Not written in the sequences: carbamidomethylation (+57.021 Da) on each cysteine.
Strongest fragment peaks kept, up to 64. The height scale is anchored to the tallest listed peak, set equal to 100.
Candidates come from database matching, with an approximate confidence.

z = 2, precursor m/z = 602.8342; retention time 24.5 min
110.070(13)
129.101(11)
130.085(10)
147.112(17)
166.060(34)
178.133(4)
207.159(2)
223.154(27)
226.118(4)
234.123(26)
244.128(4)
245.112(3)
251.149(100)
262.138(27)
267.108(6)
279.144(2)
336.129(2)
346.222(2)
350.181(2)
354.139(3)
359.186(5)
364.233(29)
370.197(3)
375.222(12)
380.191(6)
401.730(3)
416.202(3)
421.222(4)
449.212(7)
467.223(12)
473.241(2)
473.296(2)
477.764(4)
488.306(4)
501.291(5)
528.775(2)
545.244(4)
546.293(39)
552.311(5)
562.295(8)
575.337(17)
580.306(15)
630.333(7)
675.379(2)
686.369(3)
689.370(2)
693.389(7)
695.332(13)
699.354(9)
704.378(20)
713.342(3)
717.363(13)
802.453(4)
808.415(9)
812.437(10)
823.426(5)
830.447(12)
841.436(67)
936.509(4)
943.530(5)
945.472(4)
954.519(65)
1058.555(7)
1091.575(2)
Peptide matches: {"IHIHESILDK": "99%"}
Molecular formula: C54H89N15O16; Monoisotopic mass: 1203.6612 Da; Bonds covered: 9 of 9; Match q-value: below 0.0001; From protein: Conserved protein/domain typically associated with flavoprotein oxygenase DIM6/NTAB family-like protein (Fjoh_1593, A5FJK1); Taxon: Flavobacterium johnsoniae; Measured neutral mass: 1203.654 Da; Residues the ladder does not order: none
Ion assignments: 251.149 -> b2, 841.436 -> y7, 954.519 -> y8, 546.293 -> y9++, 364.233 -> b3, 262.138 -> y2, 223.154 -> a2, 704.378 -> y6, 147.112 -> y1, 575.337 -> y5, 110.070 -> Imm-H, 717.363 -> b6, 375.222 -> y3, 467.223 -> int IHES, 830.447 -> b7, 129.101 -> y1-H2O, 812.437 -> b7-H2O, 130.085 -> y1-NH3, 699.354 -> b6-H2O, 1058.555 -> b9, 630.333 -> b5, 267.108 -> int HE, 380.191 -> int IHE, 943.530 -> b8, 823.426 -> y7-H2O, 501.291 -> b4, 359.186 -> b6++, 421.222 -> y7++, 936.509 -> y8-H2O, 488.306 -> y4, 802.453 -> a7, 244.128 -> y2-H2O, 477.764 -> y8++, 686.369 -> y6-H2O, 354.139 -> int HES, 245.112 -> y2-NH3, 473.296 -> a4, 1091.575 -> y9, 336.129 -> int HES-H2O, 689.370 -> a6, 346.222 -> b3-H2O, 350.181 -> b6-H2O++

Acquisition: The specimen is from Flavobacterium johnsoniae UW101. Recorded for this sample: strain: UW101; material: soluble fraction; extract: SDS-PAGE gel bands, trypsin digest. The proteins were cleaved with trypsin. The measurements were made on Orbitrap Fusion Lumos.